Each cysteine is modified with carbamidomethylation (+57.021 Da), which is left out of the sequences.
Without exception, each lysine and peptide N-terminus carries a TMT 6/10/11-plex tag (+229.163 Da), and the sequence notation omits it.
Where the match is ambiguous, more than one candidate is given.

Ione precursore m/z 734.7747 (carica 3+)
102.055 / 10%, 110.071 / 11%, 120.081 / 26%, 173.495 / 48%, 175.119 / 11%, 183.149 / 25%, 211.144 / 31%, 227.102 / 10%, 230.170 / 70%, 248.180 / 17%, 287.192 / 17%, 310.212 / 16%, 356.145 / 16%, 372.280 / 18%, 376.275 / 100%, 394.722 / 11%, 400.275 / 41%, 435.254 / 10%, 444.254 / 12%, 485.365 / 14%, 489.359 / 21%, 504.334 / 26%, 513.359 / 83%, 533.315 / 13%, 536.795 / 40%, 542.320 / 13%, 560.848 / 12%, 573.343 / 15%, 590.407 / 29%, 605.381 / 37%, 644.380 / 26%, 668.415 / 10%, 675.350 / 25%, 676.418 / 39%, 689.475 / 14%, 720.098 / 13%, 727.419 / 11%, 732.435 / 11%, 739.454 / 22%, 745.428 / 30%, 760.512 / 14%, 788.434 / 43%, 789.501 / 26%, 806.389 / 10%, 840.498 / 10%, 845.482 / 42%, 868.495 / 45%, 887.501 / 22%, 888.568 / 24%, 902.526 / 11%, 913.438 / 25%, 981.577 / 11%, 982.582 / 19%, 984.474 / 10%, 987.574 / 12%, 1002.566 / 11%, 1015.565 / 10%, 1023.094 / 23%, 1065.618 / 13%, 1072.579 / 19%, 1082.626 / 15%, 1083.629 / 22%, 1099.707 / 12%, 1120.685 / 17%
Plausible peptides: unidentified

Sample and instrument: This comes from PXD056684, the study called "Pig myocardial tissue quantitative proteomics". Origin (species): Sus scrofa domesticus. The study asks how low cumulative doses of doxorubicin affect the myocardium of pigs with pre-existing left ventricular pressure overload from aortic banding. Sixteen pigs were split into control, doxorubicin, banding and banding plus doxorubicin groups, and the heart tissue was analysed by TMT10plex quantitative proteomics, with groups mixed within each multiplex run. Conditions of this sample: strain: Large White; material: myocardial tissue. Digestion enzyme: trypsin. Instrument: Orbitrap Fusion, HCD.